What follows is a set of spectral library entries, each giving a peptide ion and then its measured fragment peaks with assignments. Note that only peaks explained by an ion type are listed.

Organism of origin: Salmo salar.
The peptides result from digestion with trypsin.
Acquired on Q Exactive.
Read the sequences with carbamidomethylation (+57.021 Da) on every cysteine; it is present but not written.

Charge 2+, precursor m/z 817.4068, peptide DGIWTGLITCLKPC
159.092 (I=71) W immonium
179.048 (I=26) y1
242.186 (I=19) int. LK
262.085 (I=23) int. TC
274.123 (I=15) int. CL
276.101 (I=100) y2
286.140 (I=26) b3
357.158 (I=13) int. ITC-H2O
375.169 (I=44) int. ITC
385.244 (I=8) int. TGLI
402.217 (I=11) int. CLK
404.196 (I=37) y3
458.240 (I=9) int. GIWT
472.220 (I=19) b4
488.255 (I=14) int. LITC
517.278 (I=10) y4
573.268 (I=10) b5
612.274 (I=9) b6-H2O
677.306 (I=12) y5
715.376 (I=8) a7
725.362 (I=13) b7-H2O
743.369 (I=9) b7
778.357 (I=29) y6
838.443 (I=3) b8-H2O
891.443 (I=14) y7
1004.521 (I=3) y8
1061.548 (I=23) y9
1162.591 (I=13) y10
1348.670 (I=3) y11
How sure: almost certain, 99%